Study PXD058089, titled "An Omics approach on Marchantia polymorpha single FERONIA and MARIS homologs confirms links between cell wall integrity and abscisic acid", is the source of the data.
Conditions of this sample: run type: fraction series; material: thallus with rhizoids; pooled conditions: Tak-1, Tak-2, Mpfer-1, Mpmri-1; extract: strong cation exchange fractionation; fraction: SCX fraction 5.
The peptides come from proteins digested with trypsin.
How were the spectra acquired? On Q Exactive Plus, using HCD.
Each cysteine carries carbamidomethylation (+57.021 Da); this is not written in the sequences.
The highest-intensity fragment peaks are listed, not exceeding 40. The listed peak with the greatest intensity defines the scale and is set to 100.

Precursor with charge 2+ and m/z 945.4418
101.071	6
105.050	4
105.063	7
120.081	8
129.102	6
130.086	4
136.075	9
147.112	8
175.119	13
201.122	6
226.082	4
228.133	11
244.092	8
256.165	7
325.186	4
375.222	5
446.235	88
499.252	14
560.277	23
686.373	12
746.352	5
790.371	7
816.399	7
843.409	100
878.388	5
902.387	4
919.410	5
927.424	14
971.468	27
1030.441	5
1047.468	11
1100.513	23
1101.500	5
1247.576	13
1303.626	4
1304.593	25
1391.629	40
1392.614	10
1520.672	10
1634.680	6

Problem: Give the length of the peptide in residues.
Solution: Its length is 17 residues.

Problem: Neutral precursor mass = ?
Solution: 1888.869 Da, where the mass equals 2 times (m/z − 1.00728).

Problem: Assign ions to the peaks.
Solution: y1 +R 175.12; y4 +PSS 446.24; y5 +N 560.28; y6 +W 746.35; y7 +P 843.41; y8 +Q 971.47; y9 +E 1100.51; y10 +F 1247.58; y11 +G 1304.59; y12 +S 1391.63; y13 +E 1520.67; b3 +AAL 256.17; b5 +NE 499.25; b8 +SGF 790.37; b9 +E 919.41; b10 +Q 1047.47; b9-NH3 902.39; b10-NH3 1030.44; int. NE-H2O 226.08; int. LN 228.13; int. NE 244.09; immonium Q 101.07; immonium F 120.08

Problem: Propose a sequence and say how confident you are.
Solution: AALNESGFEQPWNPSSR (confidence 99%)

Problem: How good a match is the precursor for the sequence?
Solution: Taking 945.4425 as the calculated m/z, the error equals -0.7 ppm.

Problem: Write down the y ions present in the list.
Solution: y1, y4, y5, y6, y7, y8, y9, y10, y11, y12 and y13.